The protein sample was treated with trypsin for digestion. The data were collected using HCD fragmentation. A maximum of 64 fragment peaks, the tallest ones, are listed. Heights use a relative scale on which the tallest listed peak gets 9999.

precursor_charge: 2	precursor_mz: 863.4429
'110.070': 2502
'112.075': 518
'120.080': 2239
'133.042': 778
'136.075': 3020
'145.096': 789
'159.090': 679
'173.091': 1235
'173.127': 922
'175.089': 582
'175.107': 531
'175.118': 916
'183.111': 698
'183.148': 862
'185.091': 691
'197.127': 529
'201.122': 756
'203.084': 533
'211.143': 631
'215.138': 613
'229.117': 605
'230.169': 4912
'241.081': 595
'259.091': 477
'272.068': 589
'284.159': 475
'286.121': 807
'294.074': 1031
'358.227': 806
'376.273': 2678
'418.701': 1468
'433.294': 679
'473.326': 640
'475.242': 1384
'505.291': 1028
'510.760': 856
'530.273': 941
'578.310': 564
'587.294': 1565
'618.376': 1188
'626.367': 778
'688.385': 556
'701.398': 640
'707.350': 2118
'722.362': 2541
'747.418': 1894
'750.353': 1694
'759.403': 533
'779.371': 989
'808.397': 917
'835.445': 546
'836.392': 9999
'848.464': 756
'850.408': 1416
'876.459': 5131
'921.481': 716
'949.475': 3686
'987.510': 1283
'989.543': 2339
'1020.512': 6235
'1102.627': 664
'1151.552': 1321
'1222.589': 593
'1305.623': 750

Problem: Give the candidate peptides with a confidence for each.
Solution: (+229.16)-FSNEEIAMATVTAL - 99%

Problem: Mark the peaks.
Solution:
imm F	120.080
cleaved tag	230.169
b3	578.310
b4	707.350
y8-H2O	759.403
a5	808.397
b5	836.392
a6	921.481
b6	949.475
b7	1020.512
b8	1151.552
b9	1222.589
b10-H2O	1305.623

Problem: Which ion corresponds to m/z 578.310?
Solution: The m/z 578.310 peak is b3, meaning the first 3 residues (FSN), charge 1+.

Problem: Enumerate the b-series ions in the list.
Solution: b3, b4, b5, b6, b7, b8 and b9.

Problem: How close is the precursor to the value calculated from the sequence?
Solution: From the calculated m/z, 863.4502, an error of -8.4 ppm follows.